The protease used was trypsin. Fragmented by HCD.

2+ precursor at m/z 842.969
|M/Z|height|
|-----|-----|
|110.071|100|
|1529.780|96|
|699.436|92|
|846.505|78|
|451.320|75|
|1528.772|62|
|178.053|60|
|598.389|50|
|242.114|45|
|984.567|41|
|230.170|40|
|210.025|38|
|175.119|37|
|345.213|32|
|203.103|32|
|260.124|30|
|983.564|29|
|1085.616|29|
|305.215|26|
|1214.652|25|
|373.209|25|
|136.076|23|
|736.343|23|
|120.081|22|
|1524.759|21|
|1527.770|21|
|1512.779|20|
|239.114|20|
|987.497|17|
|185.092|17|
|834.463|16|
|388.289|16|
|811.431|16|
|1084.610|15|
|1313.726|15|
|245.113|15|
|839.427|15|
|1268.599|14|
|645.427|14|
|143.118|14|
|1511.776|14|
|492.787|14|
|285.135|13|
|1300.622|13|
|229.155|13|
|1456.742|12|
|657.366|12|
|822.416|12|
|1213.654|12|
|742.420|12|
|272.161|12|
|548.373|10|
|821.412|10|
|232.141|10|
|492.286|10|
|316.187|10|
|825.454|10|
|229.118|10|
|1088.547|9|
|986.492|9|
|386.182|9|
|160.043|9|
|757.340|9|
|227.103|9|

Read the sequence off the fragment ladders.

Precursor m/z 842.969, charge 2+, neutral mass 1683.923 Da.

y series, C-terminal end first, starting from the mass of water plus a proton (19.018):
y1 451.320: +432.302 = K(+304.21)
y2 598.389: +147.069 = F
y3 699.436: +101.047 = T
y4 846.505: +147.069 = F
y5 983.564: +137.059 = H
y6 1084.610: +101.046 = T
y7 1213.654: +129.044 = E
How far from the last y ion to MH+? 471.28 = an open gap

b ladder, starting at 1.007 for a proton, read from the N-terminus:
b2 203.103: +202.096 = a gap consistent with A + M, or T + T
b3 260.124: +57.021 = G
b4 373.209: +113.085 = L/I
b ion 839.427: +466.218 = an open gap
b ion 986.492: +147.065 = F
Step from the final b ion to the whole peptide (MH+ - H2O): 680.43 = an open gap

b 373.209 plus y 1213.654 differs from the neutral mass plus two protons by 99.08 = V

Putting the steps together: [202.096]GLVETHFTFK[TMTpro]. This is not a full sequence. Each L may be isoleucine.

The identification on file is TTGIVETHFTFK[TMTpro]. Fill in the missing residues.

TT accounts for the 202.096 gap (calc. 202.095).
The peptide's calculated mass is 1683.916 Da.

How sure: 0.99
Ions assigned: 110.071 -> imm H | 120.081 -> imm F | 185.092 -> b2-H2O | 203.103 -> b2 | 229.118 -> int VE | 239.114 -> int TH | 242.114 -> b3-H2O | 260.124 -> b3 | 272.161 -> int TGI | 285.135 -> int HF | 305.215 -> intact tag | 345.213 -> a4 | 373.209 -> b4 | 386.182 -> int THF | 451.320 -> y1 | 598.389 -> y2 | 699.436 -> y3 | 811.431 -> a8 | 821.412 -> b8-H2O | 839.427 -> b8 | 846.505 -> y4 | 983.564 -> y5 | 986.492 -> b9 | 1084.610 -> y6 | 1213.654 -> y7